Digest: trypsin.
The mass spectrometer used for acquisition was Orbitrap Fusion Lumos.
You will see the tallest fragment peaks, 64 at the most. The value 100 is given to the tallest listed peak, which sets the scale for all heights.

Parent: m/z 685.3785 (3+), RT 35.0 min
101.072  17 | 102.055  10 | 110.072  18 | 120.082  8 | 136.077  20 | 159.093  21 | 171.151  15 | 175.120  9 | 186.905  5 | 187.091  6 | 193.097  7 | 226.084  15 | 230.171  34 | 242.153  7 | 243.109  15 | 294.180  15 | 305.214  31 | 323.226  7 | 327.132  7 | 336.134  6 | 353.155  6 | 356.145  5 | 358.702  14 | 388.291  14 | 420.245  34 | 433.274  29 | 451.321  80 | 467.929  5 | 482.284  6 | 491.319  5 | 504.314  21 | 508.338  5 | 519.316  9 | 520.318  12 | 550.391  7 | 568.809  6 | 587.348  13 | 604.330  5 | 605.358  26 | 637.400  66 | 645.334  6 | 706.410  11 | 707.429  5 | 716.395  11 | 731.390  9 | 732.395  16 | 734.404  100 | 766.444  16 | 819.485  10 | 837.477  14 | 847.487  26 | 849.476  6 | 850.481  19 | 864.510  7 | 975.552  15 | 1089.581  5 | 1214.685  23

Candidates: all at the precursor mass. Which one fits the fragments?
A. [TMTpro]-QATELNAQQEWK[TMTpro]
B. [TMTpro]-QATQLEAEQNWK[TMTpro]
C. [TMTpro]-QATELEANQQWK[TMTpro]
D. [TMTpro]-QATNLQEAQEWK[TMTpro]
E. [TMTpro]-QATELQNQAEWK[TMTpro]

It is E, [TMTpro]-QATELQNQAEWK[TMTpro]. Matches among the b and y ions: 9 for A, 6 for B, 8 for C, 7 for D and 12 for E.

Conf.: 99%
Peak identities:
734.404 → b4
451.321 → y1
637.400 → y2
305.214 → tag ion
433.274 → b1
847.487 → b5
605.358 → b3
504.314 → b2
159.093 → immonium W
101.072 → immonium Q
766.444 → y3
243.109 → internal QN
975.552 → b6
837.477 → y4
587.348 → b3-H2O
716.395 → b4-H2O
706.410 → a4
102.055 → immonium E
242.153 → internal LQ
1089.581 → b7
604.330 → y7^2